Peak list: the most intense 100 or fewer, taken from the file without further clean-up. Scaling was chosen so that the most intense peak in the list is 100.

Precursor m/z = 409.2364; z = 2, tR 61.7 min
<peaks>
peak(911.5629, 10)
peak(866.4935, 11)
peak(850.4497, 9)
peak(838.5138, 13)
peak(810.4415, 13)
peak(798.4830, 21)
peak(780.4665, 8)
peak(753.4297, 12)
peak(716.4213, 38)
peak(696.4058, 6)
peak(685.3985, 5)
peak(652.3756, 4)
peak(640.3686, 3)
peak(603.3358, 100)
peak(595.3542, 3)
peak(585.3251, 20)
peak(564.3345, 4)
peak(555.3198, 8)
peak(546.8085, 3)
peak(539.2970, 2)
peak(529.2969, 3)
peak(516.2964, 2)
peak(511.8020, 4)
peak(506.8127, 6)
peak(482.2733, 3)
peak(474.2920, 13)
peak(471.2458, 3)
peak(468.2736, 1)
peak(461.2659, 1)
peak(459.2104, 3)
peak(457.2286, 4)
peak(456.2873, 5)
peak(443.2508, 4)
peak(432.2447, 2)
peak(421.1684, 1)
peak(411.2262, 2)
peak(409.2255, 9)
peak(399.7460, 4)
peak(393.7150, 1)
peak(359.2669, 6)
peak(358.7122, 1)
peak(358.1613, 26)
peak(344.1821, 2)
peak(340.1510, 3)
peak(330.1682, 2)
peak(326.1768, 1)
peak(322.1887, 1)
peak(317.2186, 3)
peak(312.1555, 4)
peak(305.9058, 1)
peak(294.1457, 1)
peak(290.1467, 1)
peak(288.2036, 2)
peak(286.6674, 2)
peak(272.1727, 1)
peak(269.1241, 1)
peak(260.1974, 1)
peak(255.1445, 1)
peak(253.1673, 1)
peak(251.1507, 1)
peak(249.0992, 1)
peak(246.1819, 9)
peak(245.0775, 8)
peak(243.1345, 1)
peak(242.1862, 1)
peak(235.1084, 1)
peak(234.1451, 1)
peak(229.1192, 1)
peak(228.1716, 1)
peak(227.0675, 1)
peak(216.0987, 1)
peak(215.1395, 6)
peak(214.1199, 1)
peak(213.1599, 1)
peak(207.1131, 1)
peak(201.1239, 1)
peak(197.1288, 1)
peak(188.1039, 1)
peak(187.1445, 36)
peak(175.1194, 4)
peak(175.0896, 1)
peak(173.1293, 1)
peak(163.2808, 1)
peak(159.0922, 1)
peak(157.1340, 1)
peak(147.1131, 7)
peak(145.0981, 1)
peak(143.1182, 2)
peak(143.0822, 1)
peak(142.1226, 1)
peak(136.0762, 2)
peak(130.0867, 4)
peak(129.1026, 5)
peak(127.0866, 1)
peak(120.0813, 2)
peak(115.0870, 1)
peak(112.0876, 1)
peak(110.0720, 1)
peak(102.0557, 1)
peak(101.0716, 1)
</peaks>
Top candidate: TLEDIVK, probability 50%; TLEDLVK, probability 50%
Mass alone cannot separate the I and L versions.
Explained peaks, taking the likeliest candidate: 147.11 y1; 246.18 y2; 359.27 y3; 474.29 y4; 603.34 y5; 716.42 y6; 358.71 y6 2+; 215.14 b2; 344.18 b3; 459.21 b4; 129.10 y1-H2O; 130.09 y1-NH3; 228.17 y2-H2O; 456.29 y4-H2O; 585.33 y5-H2O; 197.13 b2-H2O; 187.14 a2; 201.12 int DI-CO; 213.16 int IV; 227.07 int ED-H2O; 229.12 int DI; 243.13 int LE; 245.08 int ED; 340.15 int LED-H2O; 358.16 int LED; 457.23 int EDIV; 471.25 int LEDI; 102.06 E immonium
Further peaks fit a co-eluting peptide: VNTLIRPDGLK, 3+, precursor 409.25. Ions: 214.12 b2; 260.20 y2; 317.22 y3; 432.24 y4; 529.30 y5; 685.40 y6; 798.48 y7; 911.56 y8

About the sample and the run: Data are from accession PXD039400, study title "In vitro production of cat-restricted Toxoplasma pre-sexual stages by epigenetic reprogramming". Species in the dataset: Homo sapiens and Toxoplasma gondii RH. The peptides result from digestion with trypsin. Data were collected on Q Exactive HF.